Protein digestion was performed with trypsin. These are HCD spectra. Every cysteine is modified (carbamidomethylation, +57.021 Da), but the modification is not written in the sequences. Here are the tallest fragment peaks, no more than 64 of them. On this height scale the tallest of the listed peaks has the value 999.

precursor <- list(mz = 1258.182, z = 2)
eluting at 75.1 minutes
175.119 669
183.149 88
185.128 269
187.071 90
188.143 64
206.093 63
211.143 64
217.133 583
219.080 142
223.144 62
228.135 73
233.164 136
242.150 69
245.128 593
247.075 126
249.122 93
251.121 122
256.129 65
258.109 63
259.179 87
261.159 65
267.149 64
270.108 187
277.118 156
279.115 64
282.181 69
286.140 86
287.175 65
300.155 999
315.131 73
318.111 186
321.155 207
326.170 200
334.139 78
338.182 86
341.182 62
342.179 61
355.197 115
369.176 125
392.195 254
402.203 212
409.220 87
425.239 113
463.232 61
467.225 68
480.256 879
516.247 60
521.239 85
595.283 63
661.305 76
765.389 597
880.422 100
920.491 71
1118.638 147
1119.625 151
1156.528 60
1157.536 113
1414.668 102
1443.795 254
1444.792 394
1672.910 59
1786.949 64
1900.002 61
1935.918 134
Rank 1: LAGTSSVINDLPLDVVAATFNLER
Confidence in the match: 0.90
PTMs: none
Elemental formula: C111H183N29O37
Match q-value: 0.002
Peak labels:
175.119 669 (y1)
183.149 88 (n/a)
185.128 269 (b2)
187.071 90 (n/a)
188.143 64 (n/a)
206.093 63 (n/a)
211.143 64 (n/a)
217.133 583 (n/a)
219.080 142 (n/a)
223.144 62 (n/a)
228.135 73 (n/a)
233.164 136 (n/a)
242.150 69 (b3)
245.128 593 (n/a)
247.075 126 (n/a)
249.122 93 (n/a)
251.121 122 (n/a)
256.129 65 (n/a)
258.109 63 (n/a)
259.179 87 (n/a)
261.159 65 (n/a)
267.149 64 (n/a)
270.108 187 (n/a)
277.118 156 (n/a)
279.115 64 (n/a)
282.181 69 (n/a)
286.140 86 (n/a)
287.175 65 (n/a)
300.155 999 (n/a)
315.131 73 (n/a)
318.111 186 (n/a)
321.155 207 (n/a)
326.170 200 (n/a)
334.139 78 (n/a)
338.182 86 (n/a)
341.182 62 (n/a)
342.179 61 (n/a)
355.197 115 (n/a)
369.176 125 (n/a)
392.195 254 (n/a)
402.203 212 (n/a)
409.220 87 (n/a)
425.239 113 (n/a)
463.232 61 (n/a)
467.225 68 (n/a)
480.256 879 (n/a)
516.247 60 (n/a)
521.239 85 (n/a)
595.283 63 (n/a)
661.305 76 (n/a)
765.389 597 (n/a)
880.422 100 (n/a)
920.491 71 (n/a)
1118.638 147 (n/a)
1119.625 151 (y10)
1156.528 60 (n/a)
1157.536 113 (n/a)
1414.668 102 (n/a)
1443.795 254 (n/a)
1444.792 394 (y13)
1672.910 59 (y15)
1786.949 64 (y16)
1900.002 61 (y17)
1935.918 134 (n/a)